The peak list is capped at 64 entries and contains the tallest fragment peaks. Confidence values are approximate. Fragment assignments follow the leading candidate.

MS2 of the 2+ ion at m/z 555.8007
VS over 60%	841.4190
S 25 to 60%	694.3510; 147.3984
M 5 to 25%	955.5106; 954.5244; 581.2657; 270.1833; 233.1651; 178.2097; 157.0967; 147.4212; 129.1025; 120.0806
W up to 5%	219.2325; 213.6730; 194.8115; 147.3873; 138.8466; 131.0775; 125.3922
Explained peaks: y5+ (694.3510), y6+ +F (841.4190), b2+ +GV (157.0967), b3+ +I (270.1833), a2+ (129.1025), imm F (120.0806)
Candidate: GVIFDLYQR (0.90)
Elemental formula: C52H79N13O14; Intensity explained: 62%; Bonds covered: 3 of 8; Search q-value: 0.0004; From protein: Uncharacterized protein LOC118274548 isoform X1 (LOC118274548, A0A9R0EX11); Position in protein: 645-653

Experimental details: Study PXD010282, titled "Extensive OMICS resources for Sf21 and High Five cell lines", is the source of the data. The study's record names Spodoptera frugiperda and Trichoplusia ni. Sample conditions: strain: High Five; material: cells; extract: tryptic peptides, high pH reversed-phase prefractionated; method: MaxQuant Andromeda peak list, HCD FTMS. The peptides come from proteins digested with trypsin. Note that fragments of known charge are reported as if singly charged.